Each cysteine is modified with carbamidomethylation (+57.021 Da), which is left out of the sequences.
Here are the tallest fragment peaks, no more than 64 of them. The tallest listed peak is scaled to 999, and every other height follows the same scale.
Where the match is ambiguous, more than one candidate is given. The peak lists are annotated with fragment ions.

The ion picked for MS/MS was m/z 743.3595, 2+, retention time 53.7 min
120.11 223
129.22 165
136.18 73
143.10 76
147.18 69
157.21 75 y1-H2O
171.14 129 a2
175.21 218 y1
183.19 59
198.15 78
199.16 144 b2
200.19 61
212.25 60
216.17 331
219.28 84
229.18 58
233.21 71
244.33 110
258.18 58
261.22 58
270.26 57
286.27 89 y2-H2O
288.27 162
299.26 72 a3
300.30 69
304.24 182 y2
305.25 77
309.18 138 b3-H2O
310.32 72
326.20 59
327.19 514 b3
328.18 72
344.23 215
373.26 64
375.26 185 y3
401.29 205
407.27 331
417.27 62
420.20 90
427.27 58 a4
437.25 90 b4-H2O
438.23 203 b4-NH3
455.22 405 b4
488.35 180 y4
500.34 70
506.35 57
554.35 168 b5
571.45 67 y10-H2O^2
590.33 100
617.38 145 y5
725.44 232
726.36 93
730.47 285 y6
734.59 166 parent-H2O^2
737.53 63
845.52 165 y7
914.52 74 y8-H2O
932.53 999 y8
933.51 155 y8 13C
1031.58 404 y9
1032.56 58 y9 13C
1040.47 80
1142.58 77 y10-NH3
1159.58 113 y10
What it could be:
  [+26.0157]-DGQQVSDLELAER (85%)
  other (15%)
Modified residues: an acetaldehyde adduct on the N-terminus | Mass error: -4.2 ppm | Intensity explained: 59% | Source protein: Uncharacterized protein (SPN3US_0029, G5DEC2) | Position in protein: 136-148 | Taxon: Salmonella phage | Precursor neutral mass: 1484.704 Da | Order not shown by the fragments: D1-G2

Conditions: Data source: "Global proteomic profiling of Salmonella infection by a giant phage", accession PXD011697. In terms of species, the sample is from Salmonella phage SPN3US. Protease used: trypsin. The data come from Orbitrap Fusion Lumos. Fragments were measured at unit resolution, so match them within 0.5 m/z.